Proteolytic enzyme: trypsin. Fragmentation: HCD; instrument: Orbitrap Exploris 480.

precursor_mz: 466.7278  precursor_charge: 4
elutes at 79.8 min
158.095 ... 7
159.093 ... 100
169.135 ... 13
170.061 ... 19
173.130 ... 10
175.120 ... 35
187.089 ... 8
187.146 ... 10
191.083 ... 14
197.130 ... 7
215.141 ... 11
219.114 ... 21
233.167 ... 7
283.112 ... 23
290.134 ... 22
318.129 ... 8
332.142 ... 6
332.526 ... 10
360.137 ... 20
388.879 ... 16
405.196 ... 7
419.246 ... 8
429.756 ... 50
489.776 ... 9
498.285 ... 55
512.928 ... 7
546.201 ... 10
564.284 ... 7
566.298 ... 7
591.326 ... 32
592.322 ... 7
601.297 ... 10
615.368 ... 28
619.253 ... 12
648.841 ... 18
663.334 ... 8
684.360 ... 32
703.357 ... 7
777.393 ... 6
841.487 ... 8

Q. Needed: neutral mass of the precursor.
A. Neutral mass = 4 × (m/z − 1.00728) = 1862.882 Da.

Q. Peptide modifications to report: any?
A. Yes, it is modified: oxidation on M1.

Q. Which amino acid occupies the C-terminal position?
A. The residue is arginine (R).

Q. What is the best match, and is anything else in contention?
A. M[Oxidation]YWADWHSRPVIMR - 0.99

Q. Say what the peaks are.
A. 175.120 is y1 +R, 419.246 is y3 +IM, 615.368 is y5 +PV, 429.756 is y7^2 +SR, 498.285 is y8^2 +H, 332.526 is y8^3, 591.326 is y9^2 +W, 648.841 is y10^2 +D, 684.360 is y11^2 +A, 777.393 is y12^2 +W, 158.095 is y1-NH3, 489.776 is y8-NH3^2, 619.253 is b5-CH4SO, 283.112 is a2, 169.135 is internal PV-CO, 197.130 is internal PV, 159.093 is imm(W)

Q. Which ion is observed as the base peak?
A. You are looking at imm(W) at m/z 159.093, which corresponds to the immonium ion of tryptophan.

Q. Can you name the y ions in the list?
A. y1, y3, y5, y7, y8, y9, y10, y11 and y12.

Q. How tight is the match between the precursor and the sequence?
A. By calculation the m/z is 466.7250, which means an error of +6.0 ppm.